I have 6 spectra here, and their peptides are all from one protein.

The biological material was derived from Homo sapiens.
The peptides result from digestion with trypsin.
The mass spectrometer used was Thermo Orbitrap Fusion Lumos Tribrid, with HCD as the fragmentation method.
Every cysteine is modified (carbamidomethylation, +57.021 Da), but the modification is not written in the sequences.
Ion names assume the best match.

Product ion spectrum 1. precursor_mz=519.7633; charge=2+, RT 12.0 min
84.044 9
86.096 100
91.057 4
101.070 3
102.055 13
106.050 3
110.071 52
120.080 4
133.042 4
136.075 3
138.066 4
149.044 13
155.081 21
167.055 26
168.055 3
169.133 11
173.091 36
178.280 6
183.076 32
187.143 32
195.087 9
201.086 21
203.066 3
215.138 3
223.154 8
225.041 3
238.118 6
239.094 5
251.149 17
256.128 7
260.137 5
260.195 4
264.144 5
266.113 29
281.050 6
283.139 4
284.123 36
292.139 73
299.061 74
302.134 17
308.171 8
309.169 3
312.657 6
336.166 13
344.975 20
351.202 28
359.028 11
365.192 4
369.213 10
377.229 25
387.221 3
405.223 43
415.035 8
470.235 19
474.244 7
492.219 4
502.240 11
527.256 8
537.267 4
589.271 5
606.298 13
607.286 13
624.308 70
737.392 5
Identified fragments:
  106.050 y(1)
  470.235 y(4)
  527.256 y(5)
  624.308 y(6)
  312.657 y(6)++
  737.392 y(7)
  201.086 b(2)
  302.134 b(3)
  203.066 y(2)-NH3
  606.298 y(6)-H2O
  607.286 y(6)-NH3
  183.076 b(2)-H2O
  284.123 b(3)-H2O
  102.055 a(1)
  173.091 a(2)
  155.081 internal PG
  187.143 internal TI-CO
  195.087 internal GH
  215.138 internal TI
  223.154 internal HL-CO
  251.149 internal HL
  292.139 internal PGH
  308.171 internal GHL
  365.192 internal HLN
  369.213 internal TIPG
  405.223 internal IPGH
  84.044 immonium E-H2O
  86.096 immonium L/I
  110.071 immonium H
Best candidate: EATIPGHLNS (99%)

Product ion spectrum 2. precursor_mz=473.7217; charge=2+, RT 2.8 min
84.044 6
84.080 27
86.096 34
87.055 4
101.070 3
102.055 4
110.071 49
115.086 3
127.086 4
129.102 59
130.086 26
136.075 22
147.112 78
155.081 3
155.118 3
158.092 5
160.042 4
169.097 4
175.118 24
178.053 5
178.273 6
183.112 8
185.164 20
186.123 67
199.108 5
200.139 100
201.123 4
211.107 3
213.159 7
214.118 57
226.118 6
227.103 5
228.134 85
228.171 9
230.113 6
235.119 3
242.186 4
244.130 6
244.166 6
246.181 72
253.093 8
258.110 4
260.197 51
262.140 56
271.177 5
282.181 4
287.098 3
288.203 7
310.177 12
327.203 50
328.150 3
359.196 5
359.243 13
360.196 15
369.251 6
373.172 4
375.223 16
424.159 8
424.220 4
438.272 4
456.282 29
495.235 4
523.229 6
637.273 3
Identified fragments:
  147.112 y(1)
  310.177 y(2)
  424.220 y(3)
  253.093 b(2)
  424.159 b(4)
  523.229 b(5)
  637.273 b(6)
  129.102 y(1)-H2O
  130.086 y(1)-NH3
  495.235 a(5)
  84.080 immonium K-NH3
  87.055 immonium N
  110.071 immonium H
  136.075 immonium Y
Best candidate: HDNGVNYK (95%)

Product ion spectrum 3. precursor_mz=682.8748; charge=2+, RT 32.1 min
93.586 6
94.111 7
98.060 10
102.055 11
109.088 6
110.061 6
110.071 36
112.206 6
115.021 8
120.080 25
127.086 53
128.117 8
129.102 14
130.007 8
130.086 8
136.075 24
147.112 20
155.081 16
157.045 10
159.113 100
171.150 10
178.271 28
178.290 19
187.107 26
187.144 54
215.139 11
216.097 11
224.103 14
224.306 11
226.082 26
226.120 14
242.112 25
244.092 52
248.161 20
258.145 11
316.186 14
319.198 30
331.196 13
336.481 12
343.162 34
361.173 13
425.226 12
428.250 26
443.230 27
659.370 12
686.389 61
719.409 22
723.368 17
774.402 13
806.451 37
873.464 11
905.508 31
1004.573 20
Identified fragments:
  147.112 y(1)
  248.161 y(2)
  319.198 y(3)
  719.409 y(7)
  806.451 y(8)
  905.508 y(9)
  1004.573 y(10)
  361.173 b(4)
  129.102 y(1)-H2O
  130.086 y(1)-NH3
  244.092 b(3)-H2O
  343.162 b(4)-H2O
  258.145 internal SGL
Best candidate: SSSVVVSGLMVATK (99%)

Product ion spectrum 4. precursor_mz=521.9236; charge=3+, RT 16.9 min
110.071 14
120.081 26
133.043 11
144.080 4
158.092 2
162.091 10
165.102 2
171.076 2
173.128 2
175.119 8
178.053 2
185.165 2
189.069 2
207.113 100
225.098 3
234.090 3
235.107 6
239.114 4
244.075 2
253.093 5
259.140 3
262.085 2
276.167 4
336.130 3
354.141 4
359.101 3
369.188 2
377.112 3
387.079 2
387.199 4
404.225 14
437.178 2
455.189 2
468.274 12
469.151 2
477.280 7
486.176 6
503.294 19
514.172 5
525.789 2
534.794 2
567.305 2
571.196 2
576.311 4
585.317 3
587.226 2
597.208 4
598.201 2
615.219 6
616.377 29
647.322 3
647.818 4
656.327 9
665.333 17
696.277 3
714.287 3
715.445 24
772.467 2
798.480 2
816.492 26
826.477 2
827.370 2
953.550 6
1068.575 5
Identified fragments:
  175.119 y(1)
  276.167 y(2)
  404.225 y(3)
  503.294 y(4)
  616.377 y(5)
  715.445 y(6)
  816.492 y(7)
  953.550 y(8)
  477.280 y(8)++
  1068.575 y(9)
  534.794 y(9)++
  585.317 y(10)++
  665.333 y(11)++
  235.107 b(2)
  158.092 y(1)-NH3
  259.140 y(2)-NH3
  387.199 y(3)-NH3
  798.480 y(7)-H2O
  468.274 y(8)-H2O++
  525.789 y(9)-H2O++
  576.311 y(10)-H2O++
  656.327 y(11)-H2O++
  207.113 a(2)
  225.098 internal DH-CO
  234.090 internal CT-CO
  239.114 internal HT
  244.075 internal CT-H2O
  253.093 internal DH
  262.085 internal CT
  336.130 internal TDH-H2O
  354.141 internal TDH
  359.101 internal CTD-H2O
  377.112 internal CTD
  455.189 internal TDHT
  514.172 internal CTDH
  110.071 immonium H
  120.081 immonium F
  133.043 immonium C(cam)
Best candidate: SFCTDHTVLVQTR (99%)

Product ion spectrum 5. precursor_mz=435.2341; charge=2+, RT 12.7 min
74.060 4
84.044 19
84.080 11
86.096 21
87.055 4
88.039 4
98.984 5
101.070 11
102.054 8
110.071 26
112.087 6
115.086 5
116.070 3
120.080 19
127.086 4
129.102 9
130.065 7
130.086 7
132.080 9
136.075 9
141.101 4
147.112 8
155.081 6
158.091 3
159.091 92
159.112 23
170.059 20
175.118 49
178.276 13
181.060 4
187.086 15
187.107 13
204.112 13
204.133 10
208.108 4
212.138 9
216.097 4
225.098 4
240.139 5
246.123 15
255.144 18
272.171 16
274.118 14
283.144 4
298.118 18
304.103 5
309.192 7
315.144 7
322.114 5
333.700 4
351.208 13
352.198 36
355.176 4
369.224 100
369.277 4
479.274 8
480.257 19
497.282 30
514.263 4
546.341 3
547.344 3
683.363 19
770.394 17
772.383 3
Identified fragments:
  175.118 y(1)
  272.171 y(2)
  369.224 y(3)
  497.282 y(4)
  683.363 y(5)
  770.394 y(6)
  187.107 b(2)
  158.091 y(1)-NH3
  255.144 y(2)-NH3
  352.198 y(3)-NH3
  479.274 y(4)-H2O
  480.257 y(4)-NH3
  355.176 b(3)-H2O
  159.112 a(2)
  246.123 internal SW-CO
  274.118 internal SW
  315.144 internal WQ
  84.044 immonium Q-NH3
  101.070 immonium Q
  112.087 immonium R-NH3
  159.091 immonium W
Best candidate: VSWQPPR (99%)

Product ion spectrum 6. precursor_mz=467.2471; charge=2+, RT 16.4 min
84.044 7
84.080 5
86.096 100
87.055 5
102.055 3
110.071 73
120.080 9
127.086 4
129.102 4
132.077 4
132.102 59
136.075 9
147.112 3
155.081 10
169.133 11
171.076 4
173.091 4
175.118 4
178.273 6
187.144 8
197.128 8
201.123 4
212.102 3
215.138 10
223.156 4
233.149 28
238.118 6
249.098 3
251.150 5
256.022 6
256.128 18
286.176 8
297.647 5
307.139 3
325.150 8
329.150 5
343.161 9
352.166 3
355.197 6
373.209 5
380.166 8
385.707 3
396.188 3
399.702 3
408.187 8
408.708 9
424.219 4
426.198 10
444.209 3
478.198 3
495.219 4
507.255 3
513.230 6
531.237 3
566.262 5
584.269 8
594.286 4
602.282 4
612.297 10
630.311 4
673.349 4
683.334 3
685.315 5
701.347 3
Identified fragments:
  132.102 y(1)
  233.149 y(2)
  197.128 b(2)
  355.197 b(4)
  630.311 b(7)
  701.347 b(8)
  215.138 y(2)-H2O
  286.176 y(3)-H2O
  373.209 y(4)-H2O
  424.219 b(5)-H2O
  612.297 b(7)-H2O
  683.334 b(8)-H2O
  169.133 a(2)
  673.349 a(8)
  127.086 internal PG-CO
  155.081 internal PG
  173.091 internal AT
  238.118 internal PGT-H2O
  256.128 internal PGT
  343.161 internal PGTS
  444.209 internal PGTST
  531.237 internal PGTSTS
  86.096 immonium L/I
Best candidate: VPGTSTSATL (99%)

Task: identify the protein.
Fibronectin (FN1, P02751).